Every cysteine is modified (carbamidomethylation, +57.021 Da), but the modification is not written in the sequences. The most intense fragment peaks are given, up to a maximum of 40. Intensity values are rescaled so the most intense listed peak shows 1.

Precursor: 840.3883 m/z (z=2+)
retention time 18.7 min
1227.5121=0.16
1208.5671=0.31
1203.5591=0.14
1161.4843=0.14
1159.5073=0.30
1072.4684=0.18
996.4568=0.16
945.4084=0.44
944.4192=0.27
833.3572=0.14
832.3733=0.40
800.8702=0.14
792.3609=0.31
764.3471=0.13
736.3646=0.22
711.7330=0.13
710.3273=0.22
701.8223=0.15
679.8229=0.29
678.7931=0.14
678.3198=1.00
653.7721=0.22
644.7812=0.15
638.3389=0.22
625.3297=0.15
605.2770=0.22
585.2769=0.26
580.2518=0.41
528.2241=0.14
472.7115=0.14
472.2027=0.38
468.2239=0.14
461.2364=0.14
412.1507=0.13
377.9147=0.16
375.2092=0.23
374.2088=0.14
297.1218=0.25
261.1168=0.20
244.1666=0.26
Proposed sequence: PYLFSQCQAIHCR [0.99]
Mods: only the fixed ones
Elemental formula: C73H110N22O20S2
Calculated monoisotopic mass: 1678.7708 Da
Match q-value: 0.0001
Peptide ends: one end was not made by the enzyme
Peak annotations: b2 (261.1168) | b3 (374.2088) | y3 (472.2027) | y7++ (472.7115) | y8-NH3++ (528.2241) | y9++ (580.2518) | y10-H2O++ (644.7812) | y11-NH3++ (701.8223) | y11++ (710.3273) | b6 (736.3646) | y7 (944.4192) | y8 (1072.4684) | y9 (1159.5073) | b10 (1208.5671)

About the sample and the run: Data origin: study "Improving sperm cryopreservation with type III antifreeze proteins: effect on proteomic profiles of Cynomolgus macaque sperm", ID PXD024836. Recorded for this sample: organism: Macaca fascicularis; material: sperm. Enzyme used for proteolysis: trypsin. Recorded on timsTOF Pro.